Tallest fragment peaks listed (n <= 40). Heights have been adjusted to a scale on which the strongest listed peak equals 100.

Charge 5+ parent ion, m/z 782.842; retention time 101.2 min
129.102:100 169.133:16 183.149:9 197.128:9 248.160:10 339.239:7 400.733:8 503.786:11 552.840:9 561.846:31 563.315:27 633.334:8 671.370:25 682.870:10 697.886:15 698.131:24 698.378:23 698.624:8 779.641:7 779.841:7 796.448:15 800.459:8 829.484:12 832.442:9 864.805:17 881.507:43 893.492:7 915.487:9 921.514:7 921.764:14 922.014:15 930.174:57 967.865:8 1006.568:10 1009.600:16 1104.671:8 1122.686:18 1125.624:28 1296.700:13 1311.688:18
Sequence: KVLDSGAPIKIPVGPETLGRIMNVIGEPIDERGPIKT
Confidence: very likely, 90%
Molecular formula: C174H297N47O52S; Monoisotopic mass: 3909.1761 Da; Explained intensity: 57%; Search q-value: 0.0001; Protein match: ATP synthase F(1) complex subunit beta, mitochondrial (ATP5F1B, P06576); Organism: Homo sapiens; Precursor neutral mass: 3909.174 Da; Order taken from the database: K1-A7, P8-I9, P12-V13, G14-N23, V24-I25, G26-E27, P28-I29, E31-I35, K36-T37
Peak annotations:
930.174: y26+++
881.507: b9
561.846: b11++
1125.624: y10
563.315: y10++
671.370: b7
1122.686: b11
1311.688: y12
864.805: y24+++
169.133: int(PV-CO)
1009.600: b10
796.448: b23+++
1296.700: y24++
248.160: y2
552.840: b11-H2O++
197.128: int(PV)
915.487: y8
1104.671: b11-H2O
967.865: y27+++
400.733: y7++
800.459: y7
339.239: int(PIK)

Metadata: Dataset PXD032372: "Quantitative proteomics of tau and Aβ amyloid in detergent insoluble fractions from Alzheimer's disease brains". Derived from Homo sapiens. Conditions of this sample: material: frontal cortex; clinical group: Alzheimer's disease. The digesting enzyme was Lys-N. Spectra were acquired by HCD fragmentation; the instrument was Orbitrap Eclipse.